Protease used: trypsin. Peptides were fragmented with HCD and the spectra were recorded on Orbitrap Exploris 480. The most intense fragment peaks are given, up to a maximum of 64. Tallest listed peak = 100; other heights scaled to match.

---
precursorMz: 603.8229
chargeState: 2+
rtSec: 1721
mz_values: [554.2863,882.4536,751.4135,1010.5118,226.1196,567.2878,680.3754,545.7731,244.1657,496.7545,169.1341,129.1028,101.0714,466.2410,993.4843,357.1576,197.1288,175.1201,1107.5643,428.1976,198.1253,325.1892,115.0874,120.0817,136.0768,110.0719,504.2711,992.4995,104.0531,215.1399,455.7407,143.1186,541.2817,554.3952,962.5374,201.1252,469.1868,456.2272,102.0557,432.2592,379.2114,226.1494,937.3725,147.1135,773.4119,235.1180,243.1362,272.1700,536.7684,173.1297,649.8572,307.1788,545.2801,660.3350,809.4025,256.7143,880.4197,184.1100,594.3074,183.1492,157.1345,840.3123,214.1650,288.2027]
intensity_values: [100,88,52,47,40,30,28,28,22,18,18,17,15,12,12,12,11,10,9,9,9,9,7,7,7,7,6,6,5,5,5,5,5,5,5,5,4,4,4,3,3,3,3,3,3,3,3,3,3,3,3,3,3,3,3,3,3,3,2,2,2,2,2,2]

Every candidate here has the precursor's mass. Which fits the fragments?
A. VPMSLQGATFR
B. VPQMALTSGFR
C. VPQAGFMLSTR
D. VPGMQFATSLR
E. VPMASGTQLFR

B fits best. Matched b and y ions per candidate: 5 for A, 13 for B, 7 for C, 6 for D and 5 for E.

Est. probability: 0.99
Interpreted peaks:
101.0714,immonium Q
104.0531,immonium M
120.0817,immonium F
169.1341,a2
175.1201,y1
197.1288,b2
198.1253,PQ-CO internal
215.1399,LT internal
226.1196,PQ internal
307.1788,b3-H2O
325.1892,b3
357.1576,PQM internal
379.2114,y3
428.1976,PQMA internal
456.2272,b4
466.2410,y4
496.7545,y9-H2O 2+
541.2817,PQMAL internal
545.2801,y10-H2O 2+
545.7731,y10-NH3 2+
554.2863,y10 2+
567.2878,y5
680.3754,y6
751.4135,y7
882.4536,y8
992.4995,y9-H2O
993.4843,y9-NH3
1010.5118,y9
1107.5643,y10